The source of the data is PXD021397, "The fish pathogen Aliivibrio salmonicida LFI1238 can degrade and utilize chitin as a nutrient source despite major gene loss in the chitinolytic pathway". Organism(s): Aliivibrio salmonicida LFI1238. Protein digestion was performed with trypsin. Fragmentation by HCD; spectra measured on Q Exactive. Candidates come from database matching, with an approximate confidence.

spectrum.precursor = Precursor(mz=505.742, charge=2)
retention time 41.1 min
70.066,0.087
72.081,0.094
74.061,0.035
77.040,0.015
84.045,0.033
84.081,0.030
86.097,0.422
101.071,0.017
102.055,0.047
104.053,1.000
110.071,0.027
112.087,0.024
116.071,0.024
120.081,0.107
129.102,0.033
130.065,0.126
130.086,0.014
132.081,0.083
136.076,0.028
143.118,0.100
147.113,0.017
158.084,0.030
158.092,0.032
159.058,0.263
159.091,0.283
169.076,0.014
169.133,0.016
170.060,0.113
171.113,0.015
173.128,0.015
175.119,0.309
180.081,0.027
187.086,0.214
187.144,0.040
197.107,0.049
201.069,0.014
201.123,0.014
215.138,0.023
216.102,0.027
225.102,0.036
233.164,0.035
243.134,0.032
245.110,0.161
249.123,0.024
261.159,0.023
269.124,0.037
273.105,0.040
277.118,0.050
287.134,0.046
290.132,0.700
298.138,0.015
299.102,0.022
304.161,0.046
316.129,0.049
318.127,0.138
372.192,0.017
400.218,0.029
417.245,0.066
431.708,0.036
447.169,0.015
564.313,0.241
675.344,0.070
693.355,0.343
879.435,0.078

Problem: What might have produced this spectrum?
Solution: MWEFLER (confidence 0.99)

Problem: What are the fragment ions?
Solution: y1 at 175.119; y2 at 304.161; y3 at 417.245; y4 at 564.313; y5 at 693.355; y6 at 879.435; b2 at 318.127; b3 at 447.169; y1-NH3 at 158.092; y2-NH3 at 287.134; y3-NH3 at 400.218; y5-H2O at 675.344; y6-NH3²⁺ at 431.708; a2 at 290.132; internal-LE-CO at 215.138; internal-FL-CO at 233.164; internal-LE at 243.134; internal-EF-CO at 249.123; internal-FL at 261.159; internal-EF at 277.118; internal-WE at 316.129; imm(E-H2O) at 84.045; imm(L/I) at 86.097; imm(E) at 102.055; imm(M) at 104.053; imm(R-NH3) at 112.087; imm(F) at 120.081; imm(W) at 159.091